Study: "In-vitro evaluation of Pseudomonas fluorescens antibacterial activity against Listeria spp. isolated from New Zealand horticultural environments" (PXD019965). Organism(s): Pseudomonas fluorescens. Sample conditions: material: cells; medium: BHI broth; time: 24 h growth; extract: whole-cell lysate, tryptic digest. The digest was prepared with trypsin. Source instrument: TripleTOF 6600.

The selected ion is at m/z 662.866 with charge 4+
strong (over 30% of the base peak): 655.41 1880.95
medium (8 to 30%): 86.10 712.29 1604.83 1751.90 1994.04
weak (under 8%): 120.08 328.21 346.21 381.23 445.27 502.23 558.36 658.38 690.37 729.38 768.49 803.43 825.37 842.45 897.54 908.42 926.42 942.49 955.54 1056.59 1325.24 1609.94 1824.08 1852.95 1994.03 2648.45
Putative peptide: HGVSESDITIIRAPGAFEIPLVAQK (prob. 0.50); alternatively HGVSESDITLIRAPGAFEIPLVAQK (prob. 0.50)
Leucine and isoleucine cannot be told apart here.
Neutral mass: 2647.435 Da
Fragment ions (top candidate): {"immonium L/I": 86.10, "immonium F": 120.08, "y6²⁺": 328.21, "y3": 346.21, "y4": 445.27, "int. PGAFE": 502.23, "y5": 558.36, "y6": 655.41, "b13²⁺": 690.37, "b7": 712.29, "y7": 768.49, "b8": 825.37, "y8": 897.54, "b9-H2O": 908.42, "b9": 926.42, "b16": 1604.83, "y15": 1609.94, "b17": 1751.90, "y17": 1824.08, "a18": 1852.95, "b18": 1880.95, "b19": 1994.03, "parent": 2648.45}